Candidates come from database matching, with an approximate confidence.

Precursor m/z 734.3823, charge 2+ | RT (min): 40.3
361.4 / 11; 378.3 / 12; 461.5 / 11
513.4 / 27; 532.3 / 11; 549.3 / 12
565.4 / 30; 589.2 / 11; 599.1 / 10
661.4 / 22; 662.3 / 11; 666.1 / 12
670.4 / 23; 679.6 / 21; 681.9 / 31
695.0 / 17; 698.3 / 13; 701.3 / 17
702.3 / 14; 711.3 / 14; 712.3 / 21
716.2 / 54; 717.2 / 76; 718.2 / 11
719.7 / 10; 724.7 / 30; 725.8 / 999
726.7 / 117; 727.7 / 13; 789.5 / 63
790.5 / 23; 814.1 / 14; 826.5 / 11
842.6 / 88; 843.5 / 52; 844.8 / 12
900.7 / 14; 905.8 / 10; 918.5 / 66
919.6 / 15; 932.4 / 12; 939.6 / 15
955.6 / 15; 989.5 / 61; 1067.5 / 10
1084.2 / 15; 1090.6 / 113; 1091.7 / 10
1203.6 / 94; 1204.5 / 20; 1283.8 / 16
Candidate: QK[+8.0142]LTAEFEEAQR[+10.0083] (confidence 0.99)
Modifications: a heavy SILAC label on K2 and a heavy SILAC label on R12; Error: +1.1 ppm; Explained intensity: 65%; Cleavages seen: 7 of 11; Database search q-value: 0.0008; Protein match: Ribosome-binding protein 1 (Rrbp1, Q99PL5); Precursor neutral mass: 1466.750 Da
What each peak is:
y4: 513.4
y6: 789.5
y7: 918.5
y8: 989.5
y9: 1090.6
y10: 1203.6
y11²⁺: 670.4
b6: 679.6
b6-H2O: 661.4
prec-H2O²⁺: 725.8
b6-H2O 13C: 662.3
y6 13C: 790.5
y7 13C: 919.6
y9 13C: 1091.7
y10 13C: 1204.5

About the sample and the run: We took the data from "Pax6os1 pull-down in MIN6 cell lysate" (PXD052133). Origin (species): Mus musculus. Sample details: strain: MIN6; material: cell lysate; treatment: RNA pull-down; bait: Pax6os1 (heavy) mixed with Slc16a1 3' UTR control (light). Protease for the digest: trypsin. Acquisition details: instrument Orbitrap Fusion, fragmentation CID. Low-resolution MS/MS; allow 0.5 m/z on fragment masses.